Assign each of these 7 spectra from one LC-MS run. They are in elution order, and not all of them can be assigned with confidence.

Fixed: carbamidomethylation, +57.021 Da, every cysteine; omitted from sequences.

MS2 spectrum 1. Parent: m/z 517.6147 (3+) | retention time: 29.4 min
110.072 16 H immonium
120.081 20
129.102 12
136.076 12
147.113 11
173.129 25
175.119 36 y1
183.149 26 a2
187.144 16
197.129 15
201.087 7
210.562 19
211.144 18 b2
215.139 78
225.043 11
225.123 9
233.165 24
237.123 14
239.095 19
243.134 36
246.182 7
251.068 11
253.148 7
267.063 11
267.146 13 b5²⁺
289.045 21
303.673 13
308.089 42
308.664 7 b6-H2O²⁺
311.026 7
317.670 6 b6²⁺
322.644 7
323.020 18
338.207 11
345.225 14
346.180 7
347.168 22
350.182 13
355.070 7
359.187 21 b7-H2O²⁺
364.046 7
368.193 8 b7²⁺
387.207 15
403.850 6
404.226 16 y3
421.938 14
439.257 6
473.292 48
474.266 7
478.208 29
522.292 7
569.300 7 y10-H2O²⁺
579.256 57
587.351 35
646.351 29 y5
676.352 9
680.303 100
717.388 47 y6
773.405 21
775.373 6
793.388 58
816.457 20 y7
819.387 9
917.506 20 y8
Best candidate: (+26.02)-LAQGHTTVAELTQR (85%); else other (15%)

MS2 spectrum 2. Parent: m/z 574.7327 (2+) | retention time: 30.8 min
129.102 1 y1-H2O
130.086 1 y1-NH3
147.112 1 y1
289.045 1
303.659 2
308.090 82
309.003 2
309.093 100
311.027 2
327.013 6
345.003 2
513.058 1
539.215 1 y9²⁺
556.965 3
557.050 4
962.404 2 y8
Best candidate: ADMEDLMSSK with a sodium ion in place of a proton (+21.982 Da); the site is not settled (40%); else other (60%)

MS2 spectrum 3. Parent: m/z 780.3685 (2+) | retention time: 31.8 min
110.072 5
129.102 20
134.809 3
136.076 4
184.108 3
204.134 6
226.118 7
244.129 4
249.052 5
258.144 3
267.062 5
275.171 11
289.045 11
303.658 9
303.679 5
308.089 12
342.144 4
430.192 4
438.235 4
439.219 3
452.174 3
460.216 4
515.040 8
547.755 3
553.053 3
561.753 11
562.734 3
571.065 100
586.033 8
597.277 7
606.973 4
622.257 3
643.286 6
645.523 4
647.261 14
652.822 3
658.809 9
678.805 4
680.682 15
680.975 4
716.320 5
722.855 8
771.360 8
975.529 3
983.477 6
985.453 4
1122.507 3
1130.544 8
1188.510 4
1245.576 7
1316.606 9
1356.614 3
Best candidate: no confident match

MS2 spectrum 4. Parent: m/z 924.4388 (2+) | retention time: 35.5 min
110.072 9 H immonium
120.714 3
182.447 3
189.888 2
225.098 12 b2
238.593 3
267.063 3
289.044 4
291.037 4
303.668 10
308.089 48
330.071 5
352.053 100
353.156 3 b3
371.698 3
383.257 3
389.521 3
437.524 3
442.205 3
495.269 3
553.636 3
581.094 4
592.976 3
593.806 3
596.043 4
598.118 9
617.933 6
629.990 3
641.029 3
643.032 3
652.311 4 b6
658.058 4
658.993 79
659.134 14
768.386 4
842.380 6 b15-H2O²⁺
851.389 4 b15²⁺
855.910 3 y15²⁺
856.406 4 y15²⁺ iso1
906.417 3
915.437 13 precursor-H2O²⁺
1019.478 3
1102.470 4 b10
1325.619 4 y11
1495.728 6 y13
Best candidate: HSQAVEELADQLEQTK with a sodium ion in place of a proton (+21.982 Da) (unlocalised) (40%); else other (60%)

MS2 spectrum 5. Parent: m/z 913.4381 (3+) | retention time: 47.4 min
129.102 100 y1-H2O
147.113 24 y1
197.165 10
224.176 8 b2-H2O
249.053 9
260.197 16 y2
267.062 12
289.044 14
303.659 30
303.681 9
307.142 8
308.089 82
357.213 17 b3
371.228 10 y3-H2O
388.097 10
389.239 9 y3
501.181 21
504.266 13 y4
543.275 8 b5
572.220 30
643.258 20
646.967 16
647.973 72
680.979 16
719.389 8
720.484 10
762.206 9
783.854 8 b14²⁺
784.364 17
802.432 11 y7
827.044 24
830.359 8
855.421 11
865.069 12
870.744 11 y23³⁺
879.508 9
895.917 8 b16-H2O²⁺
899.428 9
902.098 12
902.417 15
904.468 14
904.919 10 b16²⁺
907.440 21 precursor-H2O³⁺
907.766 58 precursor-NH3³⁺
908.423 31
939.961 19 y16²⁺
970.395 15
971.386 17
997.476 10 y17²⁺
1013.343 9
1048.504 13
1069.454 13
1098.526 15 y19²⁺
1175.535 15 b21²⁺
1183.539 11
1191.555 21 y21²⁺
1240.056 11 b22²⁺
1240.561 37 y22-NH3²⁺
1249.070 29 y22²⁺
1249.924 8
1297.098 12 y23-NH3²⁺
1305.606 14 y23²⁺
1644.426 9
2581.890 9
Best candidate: KLDGETTDLQDQIAELQAQVDELK and a calcium ion in place of two protons (+37.947 Da), position not fixed by the fragments (90%)

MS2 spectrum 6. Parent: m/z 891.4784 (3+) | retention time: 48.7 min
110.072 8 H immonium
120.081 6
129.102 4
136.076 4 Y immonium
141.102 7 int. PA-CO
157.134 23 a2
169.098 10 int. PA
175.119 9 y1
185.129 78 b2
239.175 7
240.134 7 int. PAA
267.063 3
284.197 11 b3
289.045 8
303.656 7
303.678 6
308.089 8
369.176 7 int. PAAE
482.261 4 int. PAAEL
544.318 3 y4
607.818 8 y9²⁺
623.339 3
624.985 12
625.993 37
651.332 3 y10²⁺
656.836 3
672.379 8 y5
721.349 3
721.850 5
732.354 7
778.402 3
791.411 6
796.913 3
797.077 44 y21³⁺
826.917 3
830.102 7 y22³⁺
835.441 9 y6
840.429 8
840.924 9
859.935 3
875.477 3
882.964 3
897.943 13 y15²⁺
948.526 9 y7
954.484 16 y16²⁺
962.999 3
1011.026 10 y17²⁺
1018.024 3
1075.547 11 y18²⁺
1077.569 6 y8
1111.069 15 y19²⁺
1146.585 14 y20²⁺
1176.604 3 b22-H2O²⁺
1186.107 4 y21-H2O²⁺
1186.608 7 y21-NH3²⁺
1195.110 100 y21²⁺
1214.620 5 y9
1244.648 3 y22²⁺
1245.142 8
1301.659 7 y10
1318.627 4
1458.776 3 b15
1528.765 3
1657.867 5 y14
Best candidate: ALVPAAELLDSGVISHELYQQLQR plus a sodium ion in place of a proton (+21.982 Da), site not determined (90%)

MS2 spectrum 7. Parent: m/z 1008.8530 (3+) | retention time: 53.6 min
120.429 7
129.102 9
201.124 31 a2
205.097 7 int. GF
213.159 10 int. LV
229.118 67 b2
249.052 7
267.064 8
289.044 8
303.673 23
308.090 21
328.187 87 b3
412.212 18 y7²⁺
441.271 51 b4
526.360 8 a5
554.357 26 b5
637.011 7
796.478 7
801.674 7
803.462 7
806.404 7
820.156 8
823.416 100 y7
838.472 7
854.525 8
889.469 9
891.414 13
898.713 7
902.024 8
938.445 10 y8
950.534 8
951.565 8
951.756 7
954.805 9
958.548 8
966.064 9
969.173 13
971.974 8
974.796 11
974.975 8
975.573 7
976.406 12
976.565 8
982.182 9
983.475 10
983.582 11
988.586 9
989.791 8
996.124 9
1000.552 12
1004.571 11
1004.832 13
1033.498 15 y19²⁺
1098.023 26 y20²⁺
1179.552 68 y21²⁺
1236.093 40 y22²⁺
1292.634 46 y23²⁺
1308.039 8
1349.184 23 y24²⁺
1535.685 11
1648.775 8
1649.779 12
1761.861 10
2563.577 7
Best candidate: DLVILLYETALLSSGFSLEDPQTHANR and a sodium ion in place of a proton (+21.982 Da), position not fixed by the fragments (40%); else other (60%)

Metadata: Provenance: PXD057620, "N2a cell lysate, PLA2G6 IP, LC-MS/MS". Organism: Mus musculus. The study asks how the Parkinson's disease gene PLA2G6 maintains ER-mitochondria contacts. To find its binding partners, PLA2G6 was immunoprecipitated from mouse N2a neuroblastoma cell lysates, with an IgG pull-down as negative control, and the bound proteins were identified by LC-MS/MS. N2a lysate (1% NP-40) immunoprecipitated with anti-PLA2G6 or IgG on protein G beads; in-gel trypsin digestion; EASY nLC-1200 with 60 min gradient; Q Exactive HF-X, DDA top-20 HCD; Proteome Discoverer search. Protease: trypsin. The technique used to fragment the peptides was HCD.